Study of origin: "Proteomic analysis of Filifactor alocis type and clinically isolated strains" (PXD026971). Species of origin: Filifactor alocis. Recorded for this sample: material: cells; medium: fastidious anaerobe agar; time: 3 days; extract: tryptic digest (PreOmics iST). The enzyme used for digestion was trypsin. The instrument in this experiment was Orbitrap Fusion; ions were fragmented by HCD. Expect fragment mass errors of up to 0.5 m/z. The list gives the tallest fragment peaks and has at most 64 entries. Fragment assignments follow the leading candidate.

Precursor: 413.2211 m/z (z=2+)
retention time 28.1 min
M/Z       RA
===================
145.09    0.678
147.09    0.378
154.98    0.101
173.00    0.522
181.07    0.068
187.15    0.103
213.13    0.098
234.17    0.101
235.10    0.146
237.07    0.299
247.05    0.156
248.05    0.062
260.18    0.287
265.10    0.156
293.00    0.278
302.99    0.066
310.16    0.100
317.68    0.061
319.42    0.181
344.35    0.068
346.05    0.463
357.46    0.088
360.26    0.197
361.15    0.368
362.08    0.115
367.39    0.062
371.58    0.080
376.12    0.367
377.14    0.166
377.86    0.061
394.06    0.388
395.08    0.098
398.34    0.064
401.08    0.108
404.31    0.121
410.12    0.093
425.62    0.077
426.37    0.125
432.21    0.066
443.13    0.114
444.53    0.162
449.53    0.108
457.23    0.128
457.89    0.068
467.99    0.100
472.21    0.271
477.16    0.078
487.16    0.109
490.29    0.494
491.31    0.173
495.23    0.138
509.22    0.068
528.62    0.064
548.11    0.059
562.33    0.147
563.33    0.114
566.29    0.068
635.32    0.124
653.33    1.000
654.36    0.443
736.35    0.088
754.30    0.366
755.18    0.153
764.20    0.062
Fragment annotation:
mz,ion
147.09,y1
260.18,y2
361.15,y3
490.29,y4
653.33,y5
754.30,y6
377.86,y6++
173.00,b2
566.29,b5
472.21,y4-H2O
635.32,y5-H2O
736.35,y6-H2O
154.98,b2-H2O
548.11,b5-H2O
145.09,a2
404.31,p-H2O++
362.08,y3 iso1
491.31,y4 iso1
654.36,y5 iso1
755.18,y6 iso1
Suggested sequence: ATYETLK, firm
Mods: none; Monoisotopic mass: 824.4280 Da; Precursor mass error: -0.4 ppm; Protein: Multifunctional fusion protein (msrB, D6GT56); Location: 41-47; Observed mass: 824.428 Da